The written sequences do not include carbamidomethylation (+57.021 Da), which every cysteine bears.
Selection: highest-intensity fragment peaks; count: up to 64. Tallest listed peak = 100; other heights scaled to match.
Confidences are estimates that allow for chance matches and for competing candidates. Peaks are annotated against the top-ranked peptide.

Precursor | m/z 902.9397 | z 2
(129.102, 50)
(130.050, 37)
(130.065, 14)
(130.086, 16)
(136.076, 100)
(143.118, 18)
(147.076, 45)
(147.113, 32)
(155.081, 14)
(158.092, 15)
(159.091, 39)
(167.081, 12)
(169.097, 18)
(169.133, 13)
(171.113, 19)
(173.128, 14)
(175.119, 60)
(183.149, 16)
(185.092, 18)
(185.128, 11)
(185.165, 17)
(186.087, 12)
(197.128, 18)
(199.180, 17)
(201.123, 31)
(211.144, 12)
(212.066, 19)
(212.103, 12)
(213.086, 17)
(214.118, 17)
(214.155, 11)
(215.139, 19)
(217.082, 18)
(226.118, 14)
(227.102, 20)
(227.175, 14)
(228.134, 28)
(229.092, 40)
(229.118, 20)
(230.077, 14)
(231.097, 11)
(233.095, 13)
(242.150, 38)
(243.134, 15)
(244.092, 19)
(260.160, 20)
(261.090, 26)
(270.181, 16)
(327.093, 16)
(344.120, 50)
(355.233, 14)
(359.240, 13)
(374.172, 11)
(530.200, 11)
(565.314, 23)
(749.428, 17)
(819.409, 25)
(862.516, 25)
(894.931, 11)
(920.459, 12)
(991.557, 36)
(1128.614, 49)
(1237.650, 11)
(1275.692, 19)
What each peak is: 136.076 [Y immonium] | 158.092 [y1-NH3+] | 159.091 [W immonium] | 175.119 [y1+] | 212.066 [b2-NH3+] | 229.092 [b2+] | 327.093 [b3-NH3+] | 344.120 [b3+] | 359.240 [y3+] | 530.200 [b4+] | 749.428 [y6+] | 862.516 [y7+] | 991.557 [y8+] | 1128.614 [y9+] | 1275.692 [y10+]
Proposed peptide: NNDWFHELNYIALR
Assignment confidence: 0.99
Modifications: none | Monoisotopic mass: 1803.8693 Da | Precursor mass error: -2.4 ppm | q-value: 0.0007

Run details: Cleavage enzyme: trypsin. Spectra were recorded on Q Exactive using HCD fragmentation.